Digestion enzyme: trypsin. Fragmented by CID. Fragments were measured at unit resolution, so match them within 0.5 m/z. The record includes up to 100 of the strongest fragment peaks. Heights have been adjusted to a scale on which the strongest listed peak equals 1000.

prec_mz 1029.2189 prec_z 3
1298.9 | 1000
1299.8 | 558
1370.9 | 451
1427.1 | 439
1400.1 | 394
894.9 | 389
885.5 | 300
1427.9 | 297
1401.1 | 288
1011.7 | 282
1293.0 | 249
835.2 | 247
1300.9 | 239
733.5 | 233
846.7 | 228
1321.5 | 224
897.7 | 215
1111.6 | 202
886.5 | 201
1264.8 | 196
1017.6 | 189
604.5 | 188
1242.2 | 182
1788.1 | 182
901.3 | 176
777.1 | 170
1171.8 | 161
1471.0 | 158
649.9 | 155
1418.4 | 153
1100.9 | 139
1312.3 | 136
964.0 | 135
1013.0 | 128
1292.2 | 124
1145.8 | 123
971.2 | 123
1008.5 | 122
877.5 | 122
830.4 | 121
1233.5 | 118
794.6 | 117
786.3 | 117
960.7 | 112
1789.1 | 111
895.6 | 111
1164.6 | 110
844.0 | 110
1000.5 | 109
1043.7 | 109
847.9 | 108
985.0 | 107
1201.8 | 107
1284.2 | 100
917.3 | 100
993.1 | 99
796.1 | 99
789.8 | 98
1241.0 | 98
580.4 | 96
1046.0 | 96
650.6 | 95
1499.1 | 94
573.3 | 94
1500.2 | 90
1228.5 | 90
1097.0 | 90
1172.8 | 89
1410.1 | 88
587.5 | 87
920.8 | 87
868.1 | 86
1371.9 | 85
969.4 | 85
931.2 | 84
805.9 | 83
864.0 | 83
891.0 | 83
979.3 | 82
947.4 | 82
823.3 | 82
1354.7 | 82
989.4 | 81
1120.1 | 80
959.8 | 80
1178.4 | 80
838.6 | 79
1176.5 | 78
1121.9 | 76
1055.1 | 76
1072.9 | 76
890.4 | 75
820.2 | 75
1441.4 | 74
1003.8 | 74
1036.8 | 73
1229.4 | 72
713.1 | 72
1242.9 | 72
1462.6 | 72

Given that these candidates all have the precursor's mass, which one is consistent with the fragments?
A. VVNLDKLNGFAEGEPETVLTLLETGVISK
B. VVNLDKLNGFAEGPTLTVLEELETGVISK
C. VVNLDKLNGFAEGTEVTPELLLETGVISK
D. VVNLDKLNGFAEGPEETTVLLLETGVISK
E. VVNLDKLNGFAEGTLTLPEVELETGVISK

C, which is VVNLDKLNGFAEGTEVTPELLLETGVISK. Matches among the b and y ions: 14 for A, 13 for B, 22 for C, 13 for D and 12 for E.

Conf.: 0.99
Matched peaks: 1298.9 [y12]; 1299.8 [y12 isotope]; 1427.1 [b27 2+]; 1400.1 [y13]; 894.9 [b17 2+]; 1401.1 [y13 isotope]; 835.2 [b16-H2O 2+]; 733.5 [y7]; 846.7 [y8]; 604.5 [y6]; 1788.1 [b17]; 1171.8 [b11]; 1100.9 [b10]; 794.6 [b15 2+]; 1789.1 [b17 isotope]; 847.9 [y8 isotope]; 1201.8 [y11]; 1499.1 [y14]; 1500.2 [y14 isotope]; 1172.8 [b11 isotope]; 959.8 [y9]; 1072.9 [y10]